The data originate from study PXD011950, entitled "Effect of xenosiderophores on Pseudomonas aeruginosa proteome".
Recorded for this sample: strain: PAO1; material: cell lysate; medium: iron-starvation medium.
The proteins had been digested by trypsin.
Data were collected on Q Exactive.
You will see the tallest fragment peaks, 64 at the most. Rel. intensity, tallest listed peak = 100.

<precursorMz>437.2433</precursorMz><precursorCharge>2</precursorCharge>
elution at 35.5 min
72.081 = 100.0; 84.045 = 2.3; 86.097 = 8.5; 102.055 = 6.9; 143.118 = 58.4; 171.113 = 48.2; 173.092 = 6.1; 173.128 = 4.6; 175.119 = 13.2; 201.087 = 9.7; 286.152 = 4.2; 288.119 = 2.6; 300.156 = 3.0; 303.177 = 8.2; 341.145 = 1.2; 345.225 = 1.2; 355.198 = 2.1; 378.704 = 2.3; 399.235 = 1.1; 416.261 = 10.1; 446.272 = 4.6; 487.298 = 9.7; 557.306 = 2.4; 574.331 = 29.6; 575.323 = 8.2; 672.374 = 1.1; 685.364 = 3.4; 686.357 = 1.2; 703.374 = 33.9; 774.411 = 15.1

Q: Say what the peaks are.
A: Imm-V 72.08, Imm-E-H2O 84.05, Imm-L/I 86.10, Imm-E 102.06, a2 143.12, b2 171.11, int. AE-CO 173.09, y1 175.12, int. AE 201.09, y2-NH3 286.15, int. AES 288.12, b3 300.16, y2 303.18, y7-H2O^2 378.70, y3-NH3 399.24, y3 416.26, y4 487.30, y5-NH3 557.31, y5 574.33, y6-H2O 685.36, y6 703.37, y7 774.41

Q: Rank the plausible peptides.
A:
#1 VAESALQR (very strong)

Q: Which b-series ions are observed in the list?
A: b2 and b3.

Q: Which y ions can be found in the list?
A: y1, y2, y3, y4, y5, y6 and y7.

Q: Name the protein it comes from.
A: PvdL (pvdL, Q9I157), residues 278 to 285.

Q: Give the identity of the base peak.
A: It is Imm-V at m/z 72.081: the immonium ion of valine.